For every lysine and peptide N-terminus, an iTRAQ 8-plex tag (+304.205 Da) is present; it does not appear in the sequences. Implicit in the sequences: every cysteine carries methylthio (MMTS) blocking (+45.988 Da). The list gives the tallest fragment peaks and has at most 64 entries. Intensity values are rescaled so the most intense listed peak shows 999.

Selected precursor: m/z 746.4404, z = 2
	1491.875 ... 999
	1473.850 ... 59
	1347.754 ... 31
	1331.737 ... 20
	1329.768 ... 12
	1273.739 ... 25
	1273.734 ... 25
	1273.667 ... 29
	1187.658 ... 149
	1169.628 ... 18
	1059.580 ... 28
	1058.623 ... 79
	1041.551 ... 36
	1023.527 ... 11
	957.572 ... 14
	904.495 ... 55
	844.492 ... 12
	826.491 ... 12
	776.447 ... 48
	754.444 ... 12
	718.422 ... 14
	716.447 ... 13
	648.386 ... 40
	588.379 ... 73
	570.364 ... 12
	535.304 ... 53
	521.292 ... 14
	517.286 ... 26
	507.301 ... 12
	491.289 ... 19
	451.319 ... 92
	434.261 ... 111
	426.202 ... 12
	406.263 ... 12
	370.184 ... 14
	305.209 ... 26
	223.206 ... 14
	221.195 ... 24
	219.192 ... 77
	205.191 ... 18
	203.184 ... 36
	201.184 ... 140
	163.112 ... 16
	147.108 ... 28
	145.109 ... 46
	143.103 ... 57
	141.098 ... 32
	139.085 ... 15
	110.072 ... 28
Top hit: ETLQQHK
Match probability: 99%
Alternatives: none
Mods: only the fixed ones | Molecular formula: C51[13C]14H110N18[15N]2O19 | Theoretical neutral mass: 1490.8667 Da | Precursor error: -0.3 ppm | Bond coverage: 6 of 6 | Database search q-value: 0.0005 | Neutral mass: 1490.866 Da | Residues whose order the peaks leave open: none
Ion assignments:
	1491.875 ... 999 precursor+
	1473.850 ... 59 ?
	1347.754 ... 31 ?
	1331.737 ... 20 ?
	1329.768 ... 12 ?
	1273.739 ... 25 ?
	1273.734 ... 25 ?
	1273.667 ... 29 ?
	1187.658 ... 149 ?
	1169.628 ... 18 ?
	1059.580 ... 28 ?
	1058.623 ... 79 y6+
	1041.551 ... 36 b6+
	1023.527 ... 11 ?
	957.572 ... 14 y5+
	904.495 ... 55 b5+
	844.492 ... 12 y4+
	826.491 ... 12 y4-H2O+
	776.447 ... 48 b4+
	754.444 ... 12 ?
	718.422 ... 14 ?
	716.447 ... 13 y3+
	648.386 ... 40 b3+
	588.379 ... 73 y2+
	570.364 ... 12 y2-H2O+
	535.304 ... 53 b2+
	521.292 ... 14 b6++
	517.286 ... 26 b2-H2O+
	507.301 ... 12 a2+
	491.289 ... 19 ?
	451.319 ... 92 y1+
	434.261 ... 111 b1+
	426.202 ... 12 ?
	406.263 ... 12 a1+
	370.184 ... 14 ?
	305.209 ... 26 ?
	223.206 ... 14 ?
	221.195 ... 24 ?
	219.192 ... 77 ?
	205.191 ... 18 ?
	203.184 ... 36 ?
	201.184 ... 140 ?
	163.112 ... 16 ?
	147.108 ... 28 ?
	145.109 ... 46 ?
	143.103 ... 57 ?
	141.098 ... 32 ?
	139.085 ... 15 ?
	110.072 ... 28 immonium H

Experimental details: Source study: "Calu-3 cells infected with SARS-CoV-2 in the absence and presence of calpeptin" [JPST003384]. The sample was taken from Homo sapiens. The sample: strain: Calu-3; material: cells. Protease used: trypsin. Which instrument? TripleTOF 5600.